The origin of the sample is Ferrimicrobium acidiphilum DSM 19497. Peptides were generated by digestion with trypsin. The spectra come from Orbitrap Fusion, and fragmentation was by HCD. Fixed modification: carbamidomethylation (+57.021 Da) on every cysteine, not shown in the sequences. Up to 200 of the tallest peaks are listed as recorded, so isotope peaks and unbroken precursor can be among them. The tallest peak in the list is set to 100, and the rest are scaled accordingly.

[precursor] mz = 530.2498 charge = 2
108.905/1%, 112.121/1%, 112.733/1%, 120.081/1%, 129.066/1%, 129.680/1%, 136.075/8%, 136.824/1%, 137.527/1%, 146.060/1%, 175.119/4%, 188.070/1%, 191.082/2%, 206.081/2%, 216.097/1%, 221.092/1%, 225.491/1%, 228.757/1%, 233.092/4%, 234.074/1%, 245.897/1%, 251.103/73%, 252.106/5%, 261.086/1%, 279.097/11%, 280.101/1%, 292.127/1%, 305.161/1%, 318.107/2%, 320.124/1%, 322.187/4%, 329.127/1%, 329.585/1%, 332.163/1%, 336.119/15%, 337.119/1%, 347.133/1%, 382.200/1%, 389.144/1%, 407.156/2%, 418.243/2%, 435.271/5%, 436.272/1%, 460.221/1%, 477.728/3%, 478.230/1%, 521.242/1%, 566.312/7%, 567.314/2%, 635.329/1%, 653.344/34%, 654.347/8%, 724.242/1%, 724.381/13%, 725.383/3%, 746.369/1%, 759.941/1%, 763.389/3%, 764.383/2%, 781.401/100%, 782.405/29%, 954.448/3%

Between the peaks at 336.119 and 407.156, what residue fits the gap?
The gap equals 71.037 and corresponds to alanine (A), which has a residue mass of 71.037.

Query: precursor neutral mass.
1058.485 Da, obtained as 2 × (m/z − 1.00728).

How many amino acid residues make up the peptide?
9 residues.

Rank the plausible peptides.
DYGASMLFR (0.99)

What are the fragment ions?
immonium F = 120.08; internal GA = 129.07; immonium Y = 136.08; y1 = 175.12; internal GAS = 216.10; internal YG = 221.09; a2 = 251.10; a2 isotope = 252.11; b2-18 = 261.09; b2 = 279.10; b2 isotope = 280.10; internal YGA = 292.13; y2-17 = 305.16; b3-18 = 318.11; y2 = 322.19; internal SML = 332.16; b3 = 336.12; b3 isotope = 337.12; y7-18^2+ = 382.20; b4-18 = 389.14; b4 = 407.16; y3-17 = 418.24; y3 = 435.27; y3 isotope = 436.27; precursor-18^2+ = 521.24; y4 = 566.31; y4 isotope = 567.31; y5-18 = 635.33; y5 = 653.34; y5 isotope = 654.35; y6 = 724.38; y6 isotope = 725.38; y7-18 = 763.39; y7 = 781.40; y7 isotope = 782.41